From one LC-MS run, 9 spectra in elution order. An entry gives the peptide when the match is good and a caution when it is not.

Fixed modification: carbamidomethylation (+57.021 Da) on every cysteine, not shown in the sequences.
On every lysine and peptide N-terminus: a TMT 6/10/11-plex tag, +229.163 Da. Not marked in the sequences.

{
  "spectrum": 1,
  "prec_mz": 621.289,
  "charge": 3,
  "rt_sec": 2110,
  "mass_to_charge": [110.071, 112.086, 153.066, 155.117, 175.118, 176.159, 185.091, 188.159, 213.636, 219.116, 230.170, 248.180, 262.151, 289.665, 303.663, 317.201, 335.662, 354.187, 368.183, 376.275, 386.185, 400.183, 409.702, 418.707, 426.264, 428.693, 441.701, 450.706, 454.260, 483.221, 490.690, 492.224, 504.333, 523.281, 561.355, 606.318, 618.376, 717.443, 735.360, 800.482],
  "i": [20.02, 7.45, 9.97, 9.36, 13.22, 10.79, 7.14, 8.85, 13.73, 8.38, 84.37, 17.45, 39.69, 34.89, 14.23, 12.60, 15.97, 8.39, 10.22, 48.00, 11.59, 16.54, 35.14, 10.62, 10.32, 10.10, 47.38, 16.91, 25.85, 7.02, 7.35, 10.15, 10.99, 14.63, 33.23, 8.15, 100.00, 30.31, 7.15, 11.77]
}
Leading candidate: SHS(ph)M(ox)ETM(ox)VGGQK
Match confidence: 0.99
Taxon: Homo sapiens
Peak annotations: 110.071 imm. H; 230.170 intact tag; 317.201 b1; 335.662 b4-98(2+); 376.275 y1; 400.183 b5-98(2+); 426.264 a2; 450.706 b6-98(2+); 454.260 b2; 490.690 b6-18(2+); 504.333 y2; 523.281 b3-98; 561.355 y3; 618.376 y4; 717.443 y5; 800.482 y6-64

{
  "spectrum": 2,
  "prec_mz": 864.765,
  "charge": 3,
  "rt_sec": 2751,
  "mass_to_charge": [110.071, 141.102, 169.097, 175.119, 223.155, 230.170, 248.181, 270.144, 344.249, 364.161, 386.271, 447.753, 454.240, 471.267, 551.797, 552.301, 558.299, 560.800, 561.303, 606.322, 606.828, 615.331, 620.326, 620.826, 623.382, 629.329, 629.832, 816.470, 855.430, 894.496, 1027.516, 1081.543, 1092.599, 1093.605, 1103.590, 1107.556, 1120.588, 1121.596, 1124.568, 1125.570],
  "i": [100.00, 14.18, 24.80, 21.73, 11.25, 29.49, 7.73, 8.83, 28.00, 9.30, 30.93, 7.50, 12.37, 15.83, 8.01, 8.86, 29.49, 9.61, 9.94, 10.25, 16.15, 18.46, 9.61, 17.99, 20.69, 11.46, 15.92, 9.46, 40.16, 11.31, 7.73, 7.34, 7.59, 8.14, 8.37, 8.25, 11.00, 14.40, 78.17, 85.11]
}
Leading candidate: RPAS(ph)PSSPEHLPATPAESPAQR
Match confidence: 0.70
Close rivals: RPASPSS(ph)PEHLPATPAESPAQR 0.20; RPASPS(ph)SPEHLPATPAESPAQR 0.05
Too few site-determining ions to place the modification firmly.
Taxon: Homo sapiens
Peak annotations, assuming the first: 110.071 imm. H; 141.102 int PA-28; 169.097 int PA; 175.119 y1; 230.170 intact tag; 270.144 int PAT; 364.161 int PEH; 386.271 b1; 447.753 b7-98(2+); 454.240 y4-17; 471.267 y4; 558.299 y5; 560.800 b9-98(2+); 561.303 b9-98(2+) iso1; 623.382 b4-98; 629.329 b10-98(2+); 629.832 b10-98(2+) iso1; 855.430 y8; 894.496 b7-98; 1027.516 y10; 1120.588 b9-98; 1121.596 b9-98 iso1; 1124.568 y11; 1125.570 y11 iso1

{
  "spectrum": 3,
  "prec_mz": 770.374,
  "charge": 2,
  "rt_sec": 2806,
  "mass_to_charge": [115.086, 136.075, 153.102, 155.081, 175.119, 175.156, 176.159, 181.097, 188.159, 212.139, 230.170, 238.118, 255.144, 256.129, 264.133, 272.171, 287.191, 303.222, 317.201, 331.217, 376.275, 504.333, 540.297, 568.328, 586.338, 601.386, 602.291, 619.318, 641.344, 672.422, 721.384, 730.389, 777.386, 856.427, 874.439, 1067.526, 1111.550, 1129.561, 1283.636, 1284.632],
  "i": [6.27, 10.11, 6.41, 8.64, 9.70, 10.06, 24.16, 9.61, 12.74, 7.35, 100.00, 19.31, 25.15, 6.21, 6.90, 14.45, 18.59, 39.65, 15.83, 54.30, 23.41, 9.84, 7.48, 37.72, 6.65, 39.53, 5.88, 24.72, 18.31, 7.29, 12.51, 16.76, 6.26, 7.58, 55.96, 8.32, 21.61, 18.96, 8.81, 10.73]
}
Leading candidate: TPGT(ph)PGTPSYPR
Match confidence: 0.95
Taxon: Homo sapiens
Peak annotations: 136.075 imm. Y; 155.081 int PG; 175.119 y1; 230.170 intact tag; 238.118 int PGT-18; 255.144 y2-17; 256.129 int PGT; 272.171 y2; 303.222 a1; 331.217 b1; 568.328 b4-98; 602.291 y5-17; 619.318 y5; 721.384 precursor-98(2+); 777.386 y7; 856.427 y8-18; 874.439 y8; 1111.550 y11-98

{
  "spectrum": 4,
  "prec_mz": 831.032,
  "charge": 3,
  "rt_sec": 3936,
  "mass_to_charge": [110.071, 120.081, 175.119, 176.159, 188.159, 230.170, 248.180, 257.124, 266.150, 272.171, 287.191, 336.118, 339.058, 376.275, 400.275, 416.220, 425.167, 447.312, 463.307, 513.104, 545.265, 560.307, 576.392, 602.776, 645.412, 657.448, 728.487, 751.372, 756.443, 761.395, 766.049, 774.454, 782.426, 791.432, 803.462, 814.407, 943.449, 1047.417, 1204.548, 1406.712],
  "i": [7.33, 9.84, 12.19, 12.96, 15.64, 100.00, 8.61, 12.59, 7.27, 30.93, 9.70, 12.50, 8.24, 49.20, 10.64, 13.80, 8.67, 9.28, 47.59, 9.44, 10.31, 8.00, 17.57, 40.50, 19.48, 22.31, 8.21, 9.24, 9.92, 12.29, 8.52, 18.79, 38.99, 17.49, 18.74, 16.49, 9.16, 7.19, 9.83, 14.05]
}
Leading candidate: GLCRDEEDTS(ph)FES(ph)LSK
Match confidence: 0.50
Close rivals: GLCRDEEDT(ph)SFES(ph)LSK 0.45
Too few site-determining ions to place the modification firmly.
Taxon: Homo sapiens
Peak annotations, assuming the first: 120.081 imm. F; 230.170 intact tag; 287.191 b1; 376.275 y1; 400.275 b2; 416.220 b5(2+); 463.307 y2; 545.265 b7(2+); 560.307 b3; 576.392 y3; 602.776 b8(2+); 645.412 y4-98; 774.454 y5-98; 814.407 b5-17; 943.449 b6-17; 1204.548 b8

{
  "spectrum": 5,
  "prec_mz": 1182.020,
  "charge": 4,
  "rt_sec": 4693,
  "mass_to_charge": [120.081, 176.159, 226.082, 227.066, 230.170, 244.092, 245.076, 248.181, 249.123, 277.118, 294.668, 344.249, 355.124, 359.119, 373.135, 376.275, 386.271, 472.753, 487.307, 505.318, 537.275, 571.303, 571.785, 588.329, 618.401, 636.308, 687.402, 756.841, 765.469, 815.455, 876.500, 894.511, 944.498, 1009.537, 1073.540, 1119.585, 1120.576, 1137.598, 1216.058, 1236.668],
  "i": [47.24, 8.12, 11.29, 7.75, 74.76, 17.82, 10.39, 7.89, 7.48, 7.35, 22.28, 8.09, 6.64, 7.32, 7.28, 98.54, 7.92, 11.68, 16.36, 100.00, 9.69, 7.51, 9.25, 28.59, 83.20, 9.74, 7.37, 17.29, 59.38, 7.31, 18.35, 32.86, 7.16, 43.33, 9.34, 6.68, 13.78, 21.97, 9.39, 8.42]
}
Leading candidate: RSDVQEES(ph)EGSDTDDNKDS(ph)AAFEDNEVQDEFLEK
Match confidence: 0.35
Close rivals: RSDVQEES(ph)EGS(ph)DTDDNKDSAAFEDNEVQDEFLEK 0.30; RSDVQEES(ph)EGSDT(ph)DDNKDSAAFEDNEVQDEFLEK 0.25
Too few site-determining ions to place the modification firmly.
Taxon: Homo sapiens
Peak annotations, assuming the first: 120.081 imm. F; 226.082 int NE-18; 227.066 int ED-18; 230.170 intact tag; 244.092 int NE; 245.076 int ED; 249.123 int FE-28; 277.118 int FE; 294.668 b3(2+); 355.124 int QDE-18; 359.119 int EDN; 373.135 int QDE; 376.275 y1; 386.271 b1; 472.753 b6(2+); 487.307 y2-18; 505.318 y2; 537.275 b7(2+); 571.303 b3-17; 571.785 b8-98(2+); 588.329 b3; 618.401 y3; 636.308 b9-98(2+); 687.402 b4; 765.469 y4; 815.455 b5; 876.500 y5-18; 894.511 y5; 944.498 b6; 1009.537 y6; 1073.540 b7; 1119.585 y7-18; 1120.576 y7-17; 1137.598 y7; 1236.668 y8

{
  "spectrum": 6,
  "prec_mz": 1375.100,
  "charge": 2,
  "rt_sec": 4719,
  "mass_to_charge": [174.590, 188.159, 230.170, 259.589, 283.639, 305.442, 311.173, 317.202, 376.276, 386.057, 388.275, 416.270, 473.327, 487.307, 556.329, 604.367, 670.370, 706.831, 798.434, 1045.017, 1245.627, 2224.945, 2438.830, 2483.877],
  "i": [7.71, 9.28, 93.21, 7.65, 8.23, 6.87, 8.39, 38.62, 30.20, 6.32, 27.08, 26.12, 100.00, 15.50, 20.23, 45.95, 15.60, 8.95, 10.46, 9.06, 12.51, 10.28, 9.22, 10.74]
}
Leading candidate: SVAS(ph)NQSEM(ox)EFSS(ph)LQDMPK
Match confidence: 0.35
Close rivals: SVAS(ph)NQS(ph)EM(ox)EFSSLQDMPK 0.30; SVAS(ph)NQSEM(ox)EFS(ph)SLQDMPK 0.30
Too few site-determining ions to place the modification firmly.
Taxon: Homo sapiens
Peak annotations, assuming the first: 230.170 intact tag; 317.202 b1; 376.276 y1; 388.275 a2; 416.270 b2; 473.327 y2; 487.307 b3; 556.329 b4-98; 604.367 y3; 670.370 b5-98; 798.434 b6-98

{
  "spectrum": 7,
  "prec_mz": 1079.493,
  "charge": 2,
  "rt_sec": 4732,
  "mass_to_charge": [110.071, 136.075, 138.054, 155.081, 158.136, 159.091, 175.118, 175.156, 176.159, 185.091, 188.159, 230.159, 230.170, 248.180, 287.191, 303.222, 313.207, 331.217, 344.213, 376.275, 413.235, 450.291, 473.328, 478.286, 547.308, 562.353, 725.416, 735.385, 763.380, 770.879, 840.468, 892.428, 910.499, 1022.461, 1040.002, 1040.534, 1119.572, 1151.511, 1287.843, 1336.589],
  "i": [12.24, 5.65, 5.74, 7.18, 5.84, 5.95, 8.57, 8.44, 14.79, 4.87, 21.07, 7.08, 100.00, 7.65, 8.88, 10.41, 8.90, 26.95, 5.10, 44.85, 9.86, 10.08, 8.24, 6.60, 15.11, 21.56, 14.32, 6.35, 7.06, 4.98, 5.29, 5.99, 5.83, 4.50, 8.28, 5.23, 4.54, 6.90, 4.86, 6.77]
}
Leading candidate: TFS(ph)SEEEEANYWK
Match confidence: 0.90
Close rivals: TFSS(ph)EEEEANYWK 0.10
Too few site-determining ions to place the modification firmly.
Taxon: Homo sapiens
Peak annotations, assuming the first: 136.075 imm. Y; 159.091 imm. W; 230.170 intact tag; 303.222 a1; 331.217 b1; 376.275 y1; 450.291 a2; 478.286 b2; 547.308 b3-98; 562.353 y2; 725.416 y3; 763.380 b5-98; 892.428 b6-98; 910.499 y5

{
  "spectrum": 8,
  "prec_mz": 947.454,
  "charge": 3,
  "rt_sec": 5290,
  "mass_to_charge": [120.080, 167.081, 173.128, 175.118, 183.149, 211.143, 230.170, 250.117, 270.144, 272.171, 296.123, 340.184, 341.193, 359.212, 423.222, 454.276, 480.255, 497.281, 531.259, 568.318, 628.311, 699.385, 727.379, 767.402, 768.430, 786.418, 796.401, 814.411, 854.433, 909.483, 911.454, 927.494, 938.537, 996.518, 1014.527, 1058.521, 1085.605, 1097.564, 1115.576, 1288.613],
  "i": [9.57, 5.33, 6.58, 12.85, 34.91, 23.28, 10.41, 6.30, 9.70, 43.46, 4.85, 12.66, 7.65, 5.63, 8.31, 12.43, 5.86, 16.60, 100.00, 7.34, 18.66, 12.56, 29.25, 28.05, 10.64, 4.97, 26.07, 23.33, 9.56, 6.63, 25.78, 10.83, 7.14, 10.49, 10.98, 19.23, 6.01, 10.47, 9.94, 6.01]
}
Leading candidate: EGDPVSLSTPLETEFGSPSELS(ph)PR
Match confidence: 0.99
Taxon: Homo sapiens
Peak annotations: 120.080 imm. F; 175.118 y1; 183.149 int PL-28; 211.143 int PL; 230.170 intact tag; 272.171 y2; 340.184 int PLE; 341.193 y3-98; 359.212 b1; 454.276 y4-98; 531.259 b3; 628.311 b4; 699.385 a5; 727.379 b5; 767.402 y7-98; 786.418 a6; 796.401 b6-18; 814.411 b6; 854.433 y8-98; 909.483 b7-18; 911.454 y9-98; 927.494 b7; 996.518 b8-18; 1014.527 b8; 1058.521 y10-98; 1097.564 b9-18; 1115.576 b9; 1288.613 y12-98

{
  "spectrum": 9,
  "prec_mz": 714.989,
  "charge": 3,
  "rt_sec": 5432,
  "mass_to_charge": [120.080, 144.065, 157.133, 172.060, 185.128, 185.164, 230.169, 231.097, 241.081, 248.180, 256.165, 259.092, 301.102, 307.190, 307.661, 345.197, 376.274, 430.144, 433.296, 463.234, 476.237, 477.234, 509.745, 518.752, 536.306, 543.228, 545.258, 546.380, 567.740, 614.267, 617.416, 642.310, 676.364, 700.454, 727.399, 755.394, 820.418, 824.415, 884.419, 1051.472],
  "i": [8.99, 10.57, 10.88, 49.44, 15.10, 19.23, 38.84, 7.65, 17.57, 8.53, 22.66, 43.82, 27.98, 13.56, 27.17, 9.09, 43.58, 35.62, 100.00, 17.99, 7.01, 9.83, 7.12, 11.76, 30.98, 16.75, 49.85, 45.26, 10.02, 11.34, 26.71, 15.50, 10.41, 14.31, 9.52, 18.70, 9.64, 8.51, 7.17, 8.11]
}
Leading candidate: DMS(ph)PLSET(ph)EM(ox)ALGK
Match confidence: 0.55
Close rivals: DMS(ph)PLS(ph)ETEM(ox)ALGK 0.45
Too few site-determining ions to place the modification firmly.
Taxon: Homo sapiens
Peak annotations, assuming the first: 230.169 intact tag; 345.197 b1; 376.274 y1; 433.296 y2; 476.237 b2; 545.258 b3-98; 546.380 y3; 617.416 y4; 642.310 b4-98; 700.454 y5-64; 755.394 b5-98

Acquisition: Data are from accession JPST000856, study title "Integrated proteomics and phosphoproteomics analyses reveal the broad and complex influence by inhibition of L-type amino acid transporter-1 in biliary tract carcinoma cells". Sample organism: Homo sapiens. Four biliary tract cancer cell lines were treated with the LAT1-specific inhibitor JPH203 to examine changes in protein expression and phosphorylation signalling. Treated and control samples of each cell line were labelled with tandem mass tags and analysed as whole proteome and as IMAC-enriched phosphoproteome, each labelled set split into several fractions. Conditions of this sample: strain: KKU-100; material: biliary tract cancer cells; extract: IMAC phosphopeptide enrichment. enzyme=trypsin. Recorded on Q Exactive.